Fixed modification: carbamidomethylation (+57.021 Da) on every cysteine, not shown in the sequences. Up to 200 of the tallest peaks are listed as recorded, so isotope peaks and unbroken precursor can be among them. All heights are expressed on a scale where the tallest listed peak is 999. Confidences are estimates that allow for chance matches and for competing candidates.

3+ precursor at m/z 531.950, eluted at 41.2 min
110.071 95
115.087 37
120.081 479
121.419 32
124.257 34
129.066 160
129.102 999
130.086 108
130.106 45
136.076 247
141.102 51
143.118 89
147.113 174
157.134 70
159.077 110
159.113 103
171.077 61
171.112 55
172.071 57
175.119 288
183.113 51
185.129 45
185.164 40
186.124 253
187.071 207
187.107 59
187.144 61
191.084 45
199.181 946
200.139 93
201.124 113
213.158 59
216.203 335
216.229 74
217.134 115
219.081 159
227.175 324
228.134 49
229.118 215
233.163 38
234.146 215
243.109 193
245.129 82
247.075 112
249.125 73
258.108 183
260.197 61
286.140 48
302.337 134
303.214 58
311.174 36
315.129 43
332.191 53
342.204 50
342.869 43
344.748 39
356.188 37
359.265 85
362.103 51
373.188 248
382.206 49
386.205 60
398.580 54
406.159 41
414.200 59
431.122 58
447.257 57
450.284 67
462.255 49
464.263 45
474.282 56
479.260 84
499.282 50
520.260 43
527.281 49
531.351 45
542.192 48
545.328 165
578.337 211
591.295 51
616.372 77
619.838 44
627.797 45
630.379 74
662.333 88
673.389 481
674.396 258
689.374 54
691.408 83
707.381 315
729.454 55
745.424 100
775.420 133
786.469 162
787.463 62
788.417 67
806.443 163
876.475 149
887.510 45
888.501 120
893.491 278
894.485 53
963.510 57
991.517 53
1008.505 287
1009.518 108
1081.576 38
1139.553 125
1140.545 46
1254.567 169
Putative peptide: ILIDMDSVEQFKR
Estimated probability: 0.99
Molecular formula: C70H116N18O22S
Calculated monoisotopic mass: 1592.8232 Da
Matched intensity: 30%
Bonds covered: 11 of 12
Precursor neutral mass: 1592.828 Da
Fragment ions: 175.119 = y1; 303.214 = y2; 450.284 = y3; 578.337 = y4; 707.381 = y5; 806.443 = y6; 893.491 = y7; 1008.505 = y8; 1139.553 = y9; 1254.567 = y10; 627.797 = y10^2; 227.175 = b2; 217.134 = y3-NH3^2; 689.374 = y5-H2O; 199.181 = a2; 342.204 = int LID; 362.103 = int DMD; 120.081 = Imm-F

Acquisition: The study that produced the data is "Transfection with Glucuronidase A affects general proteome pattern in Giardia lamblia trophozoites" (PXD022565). Taxon: Giardia duodenalis assemblage B. Experimental condition: strain: WBC6; material: trophozoites; genotype: wild type (untransfected); medium: modified TYI-S-33. The proteins were cleaved with trypsin. Which instrument and fragmentation? Q Exactive HF and HCD.